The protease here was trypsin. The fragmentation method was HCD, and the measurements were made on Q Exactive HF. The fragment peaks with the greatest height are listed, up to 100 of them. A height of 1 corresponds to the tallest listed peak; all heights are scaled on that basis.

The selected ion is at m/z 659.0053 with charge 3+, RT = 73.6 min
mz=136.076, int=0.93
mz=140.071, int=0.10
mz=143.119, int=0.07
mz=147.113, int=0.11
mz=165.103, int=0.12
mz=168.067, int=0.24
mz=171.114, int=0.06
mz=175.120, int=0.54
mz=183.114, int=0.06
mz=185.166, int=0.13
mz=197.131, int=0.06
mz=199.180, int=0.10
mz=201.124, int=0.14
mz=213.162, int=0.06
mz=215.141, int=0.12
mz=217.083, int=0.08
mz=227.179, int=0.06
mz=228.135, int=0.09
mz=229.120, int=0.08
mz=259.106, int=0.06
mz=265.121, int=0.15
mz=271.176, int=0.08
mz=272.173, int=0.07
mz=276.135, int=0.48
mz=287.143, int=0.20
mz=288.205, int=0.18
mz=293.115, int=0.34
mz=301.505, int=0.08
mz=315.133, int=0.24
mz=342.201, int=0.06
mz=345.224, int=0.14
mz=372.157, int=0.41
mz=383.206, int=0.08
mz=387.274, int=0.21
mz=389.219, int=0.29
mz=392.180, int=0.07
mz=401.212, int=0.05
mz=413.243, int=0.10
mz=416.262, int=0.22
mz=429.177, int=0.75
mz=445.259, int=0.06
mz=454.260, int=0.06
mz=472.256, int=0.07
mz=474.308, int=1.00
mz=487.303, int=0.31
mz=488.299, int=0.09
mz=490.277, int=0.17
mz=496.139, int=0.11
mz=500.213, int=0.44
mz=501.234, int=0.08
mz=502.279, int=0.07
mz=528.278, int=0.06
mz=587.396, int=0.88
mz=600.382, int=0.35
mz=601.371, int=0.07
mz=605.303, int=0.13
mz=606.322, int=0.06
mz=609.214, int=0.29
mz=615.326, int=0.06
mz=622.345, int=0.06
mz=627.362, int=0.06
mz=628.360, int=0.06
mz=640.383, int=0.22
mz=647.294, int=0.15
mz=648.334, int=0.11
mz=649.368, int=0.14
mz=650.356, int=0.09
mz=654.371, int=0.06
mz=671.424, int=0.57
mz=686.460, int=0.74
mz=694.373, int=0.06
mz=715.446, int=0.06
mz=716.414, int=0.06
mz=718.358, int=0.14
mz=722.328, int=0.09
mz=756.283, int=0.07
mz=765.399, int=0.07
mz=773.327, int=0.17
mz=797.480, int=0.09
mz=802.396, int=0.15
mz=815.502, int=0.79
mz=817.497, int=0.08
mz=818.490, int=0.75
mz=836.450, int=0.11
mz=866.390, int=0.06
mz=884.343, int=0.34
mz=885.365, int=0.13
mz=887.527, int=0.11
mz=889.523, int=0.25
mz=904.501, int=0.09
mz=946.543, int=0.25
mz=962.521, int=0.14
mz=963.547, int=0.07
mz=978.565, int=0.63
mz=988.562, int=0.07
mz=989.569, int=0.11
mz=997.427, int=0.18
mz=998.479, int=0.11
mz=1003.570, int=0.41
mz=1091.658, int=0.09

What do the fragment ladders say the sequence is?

Neutral mass 1973.994 Da (precursor m/z 659.0053, 3+).

From the C-terminus, the y series, with water plus one proton (19.018) as its origin:
y1 175.120: +156.102 = R
y2 288.205: +113.085 = L/I
y3 387.274: +99.069 = V
y4 474.308: +87.034 = S
y5 587.396: +113.088 = L/I
y6 686.460: +99.064 = V
y7 815.502: +129.042 = E
y8 978.565: +163.063 = Y
y9 1091.658: +113.093 = L/I
Mass difference, last y ion to MH+: 883.34 = a gap (residues unknown)

b ions in order from the N-terminus, measured from a proton (1.007):
b2 276.135: +275.128 = perhaps F + Q, or K + M(+15.99) (order unknown)
b3 389.219: +113.084 = L/I
b4 490.277: +101.058 = T
b5 605.303: +115.026 = D
b6 756.283: +150.980 = C(+47.98)
b7 884.343: +128.060 = Q
b8 997.427: +113.084 = L/I

The steps fix {275.128}LTDC(triox)QLYEVLSVLR, where a mass stands for residues that they leave open. Read L as L or I.

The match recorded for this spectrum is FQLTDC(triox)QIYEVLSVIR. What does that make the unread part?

Gap 275.128 -> FQ (275.127)
Whole peptide: calculated 1973.977 Da, measured 1973.994.

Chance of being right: 90%
Peak assignments: 136.076 is imm(Y), 175.120 is y1, 259.106 is b2-17, 271.176 is y2-17, 276.135 is b2, 288.205 is y2, 387.274 is y3, 389.219 is b3, 472.256 is b4-18, 474.308 is y4, 490.277 is b4, 496.139 is internal TDC(triox)Q, 587.396 is y5, 605.303 is b5, 686.460 is y6, 756.283 is b6, 797.480 is y7-18, 815.502 is y7, 884.343 is b7, 978.565 is y8, 997.427 is b8, 1091.658 is y9